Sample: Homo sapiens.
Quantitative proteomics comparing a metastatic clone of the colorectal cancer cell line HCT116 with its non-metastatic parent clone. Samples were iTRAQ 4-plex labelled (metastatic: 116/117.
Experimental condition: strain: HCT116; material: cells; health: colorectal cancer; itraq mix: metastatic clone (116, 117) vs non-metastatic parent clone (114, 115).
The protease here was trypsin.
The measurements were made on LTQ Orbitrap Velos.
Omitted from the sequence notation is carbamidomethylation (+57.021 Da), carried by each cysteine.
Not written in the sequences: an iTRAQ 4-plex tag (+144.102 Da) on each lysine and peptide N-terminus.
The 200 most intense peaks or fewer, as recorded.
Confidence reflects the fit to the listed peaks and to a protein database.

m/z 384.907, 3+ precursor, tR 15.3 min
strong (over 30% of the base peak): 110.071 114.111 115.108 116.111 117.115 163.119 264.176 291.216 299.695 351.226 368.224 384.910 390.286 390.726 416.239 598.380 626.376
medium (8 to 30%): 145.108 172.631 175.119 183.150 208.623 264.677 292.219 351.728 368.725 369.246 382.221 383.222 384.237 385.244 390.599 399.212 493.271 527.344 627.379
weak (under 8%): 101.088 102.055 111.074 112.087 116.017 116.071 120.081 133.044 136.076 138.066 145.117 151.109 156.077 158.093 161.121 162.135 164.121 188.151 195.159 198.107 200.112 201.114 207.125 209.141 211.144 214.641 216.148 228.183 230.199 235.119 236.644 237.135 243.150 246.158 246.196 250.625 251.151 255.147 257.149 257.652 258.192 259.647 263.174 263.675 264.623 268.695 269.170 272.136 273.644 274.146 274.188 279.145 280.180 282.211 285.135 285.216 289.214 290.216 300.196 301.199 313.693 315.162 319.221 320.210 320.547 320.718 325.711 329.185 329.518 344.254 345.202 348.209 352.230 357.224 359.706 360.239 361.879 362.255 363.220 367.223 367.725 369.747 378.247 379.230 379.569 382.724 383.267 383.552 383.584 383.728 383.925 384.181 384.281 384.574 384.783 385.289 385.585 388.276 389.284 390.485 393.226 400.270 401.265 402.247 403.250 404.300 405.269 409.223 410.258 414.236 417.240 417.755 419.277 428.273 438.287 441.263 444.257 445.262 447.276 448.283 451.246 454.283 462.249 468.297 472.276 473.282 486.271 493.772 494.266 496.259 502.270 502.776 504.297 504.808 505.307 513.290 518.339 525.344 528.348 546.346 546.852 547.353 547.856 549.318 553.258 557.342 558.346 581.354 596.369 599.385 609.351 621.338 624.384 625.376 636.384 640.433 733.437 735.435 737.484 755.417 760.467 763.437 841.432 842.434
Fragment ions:
110.071: Imm-H
111.074: Imm-H iso1
112.087: Imm-R-NH3
114.111: reporter
115.108: reporter
116.111: reporter
117.115: reporter
145.108: tag ion
151.109: b1++
183.150: internal PL-CO
200.112: b2-NH3++
208.623: b2++
209.141: internal HV-CO
211.144: internal PL
237.135: internal HV
251.151: internal LH
257.149: b3++
257.652: b3++ iso1
264.176: y3++
264.677: y3++ iso1
274.188: y1-NH3
291.216: y1
292.219: y1 iso1
313.693: b4++
320.718: y4++
348.209: internal PLH
369.246: y5++
369.747: y5++ iso1
379.230: p-NH3+++
379.569: p-NH3+++ iso1
382.221: b5++
382.724: b5++ iso1
384.910: p+++
385.244: p+++ iso1
385.585: p+++ iso2
390.286: y2
399.212: b2-NH3
416.239: b2
417.240: b2 iso1
417.755: y6-H2O++
447.276: internal PLHV
513.290: b3
527.344: y3
528.348: y3 iso1
598.380: a4
599.385: a4 iso1
609.351: b4-NH3
626.376: b4
627.379: b4 iso1
640.433: y4
735.435: a5
737.484: y5
763.437: b5
What it could be:
1) RDPLHVK (confidence 0.95)
Mods: only the fixed ones
Calculated monoisotopic mass: 1151.7019 Da
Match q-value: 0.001
Residues the ladder does not order: none